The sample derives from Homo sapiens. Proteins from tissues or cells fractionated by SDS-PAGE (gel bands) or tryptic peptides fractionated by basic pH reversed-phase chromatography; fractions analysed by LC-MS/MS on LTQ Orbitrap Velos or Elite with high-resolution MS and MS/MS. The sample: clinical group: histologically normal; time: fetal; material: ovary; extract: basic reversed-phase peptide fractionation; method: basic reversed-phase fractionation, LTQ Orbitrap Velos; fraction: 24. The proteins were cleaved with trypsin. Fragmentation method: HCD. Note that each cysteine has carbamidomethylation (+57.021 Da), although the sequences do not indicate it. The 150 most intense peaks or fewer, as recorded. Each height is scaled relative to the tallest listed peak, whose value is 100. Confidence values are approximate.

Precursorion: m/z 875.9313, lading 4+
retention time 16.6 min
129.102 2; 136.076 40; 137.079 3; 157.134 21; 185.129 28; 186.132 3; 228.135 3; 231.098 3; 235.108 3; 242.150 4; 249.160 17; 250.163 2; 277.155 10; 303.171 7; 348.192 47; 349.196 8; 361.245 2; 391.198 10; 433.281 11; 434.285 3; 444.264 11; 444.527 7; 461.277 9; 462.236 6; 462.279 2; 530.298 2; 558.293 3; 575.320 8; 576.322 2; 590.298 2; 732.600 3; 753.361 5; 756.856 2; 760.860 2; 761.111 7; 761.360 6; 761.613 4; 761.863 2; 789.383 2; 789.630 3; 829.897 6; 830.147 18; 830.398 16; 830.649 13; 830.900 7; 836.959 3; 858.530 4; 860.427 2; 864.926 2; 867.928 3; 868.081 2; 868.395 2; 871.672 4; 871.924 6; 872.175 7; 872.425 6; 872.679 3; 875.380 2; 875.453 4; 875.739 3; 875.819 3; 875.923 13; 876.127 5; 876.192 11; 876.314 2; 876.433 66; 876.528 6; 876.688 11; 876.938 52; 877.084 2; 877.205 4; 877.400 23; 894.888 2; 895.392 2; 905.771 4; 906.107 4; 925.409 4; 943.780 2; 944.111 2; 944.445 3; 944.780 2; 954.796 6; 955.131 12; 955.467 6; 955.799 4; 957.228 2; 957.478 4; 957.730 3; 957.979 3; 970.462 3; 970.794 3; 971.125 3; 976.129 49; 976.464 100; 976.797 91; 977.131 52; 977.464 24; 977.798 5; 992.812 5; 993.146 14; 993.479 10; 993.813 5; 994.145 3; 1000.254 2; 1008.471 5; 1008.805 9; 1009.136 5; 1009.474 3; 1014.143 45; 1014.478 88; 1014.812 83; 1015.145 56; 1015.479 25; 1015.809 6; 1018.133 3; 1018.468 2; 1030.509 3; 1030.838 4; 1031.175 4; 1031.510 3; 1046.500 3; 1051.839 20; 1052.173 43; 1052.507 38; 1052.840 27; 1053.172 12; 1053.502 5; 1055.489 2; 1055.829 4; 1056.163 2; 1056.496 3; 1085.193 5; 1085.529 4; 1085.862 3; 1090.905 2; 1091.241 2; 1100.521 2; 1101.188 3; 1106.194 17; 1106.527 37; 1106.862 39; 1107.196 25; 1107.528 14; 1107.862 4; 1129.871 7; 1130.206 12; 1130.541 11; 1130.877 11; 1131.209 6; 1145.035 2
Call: LAYINPDLALEEKNKGNECFQKGDYPQAM(+15.99)K 99%
PTMs: oxidation on M29
Molecular formula: C153H238N40O50S2
Theoretical neutral mass: 3499.6752 Da
Mass error: +6.0 ppm
Intensity explained: 68%
From protein: Stress-induced-phosphoprotein 1 (STIP1, P31948)
Taxon: Homo sapiens
Annotated peaks:
129.102 → y1-H2O
136.076 → imm(Y)
137.079 → imm(Y) isotope
157.134 → a2
185.129 → b2
186.132 → b2 isotope
228.135 → int(IN)
235.108 → int(AY)
249.160 → int(YI-CO)
250.163 → int(YI-CO) isotope
277.155 → int(YI)
348.192 → b3
349.196 → b3 isotope
391.198 → int(YIN)
433.281 → a4
434.285 → a4 isotope
461.277 → b4
462.236 → int(AYIN)
462.279 → b4 isotope
558.293 → b5-NH3
575.320 → b5
576.322 → b5 isotope
590.298 → y5
753.361 → y6
829.897 → y28++++
830.147 → y28++++ isotope
830.398 → y28++++ 2nd isotope
830.649 → y28++++ 3rd isotope
868.395 → y7
871.672 → prec-NH3++++
871.924 → prec-NH3++++ isotope
872.175 → prec-NH3++++ 2nd isotope
872.425 → prec-NH3++++ 3rd isotope
875.923 → prec++++
894.888 → y15++
895.392 → y15++ isotope
925.409 → y8
943.780 → y24+++
944.111 → y24+++ isotope
944.445 → y24+++ 2nd isotope
944.780 → y24+++ 3rd isotope
976.129 → y25+++
976.464 → y25+++ isotope
976.797 → y25+++ 2nd isotope
977.131 → y25+++ 3rd isotope
1014.143 → y26+++
1014.478 → y26+++ isotope
1014.812 → y26+++ 2nd isotope
1015.145 → y26+++ 3rd isotope
1051.839 → y27+++
1052.173 → y27+++ isotope
1052.507 → y27+++ 2nd isotope
1052.840 → y27+++ 3rd isotope
1106.194 → y28+++
1106.527 → y28+++ isotope
1106.862 → y28+++ 2nd isotope
1107.196 → y28+++ 3rd isotope
1129.871 → y29+++
1130.206 → y29+++ isotope
1130.541 → y29+++ 2nd isotope
1130.877 → y29+++ 3rd isotope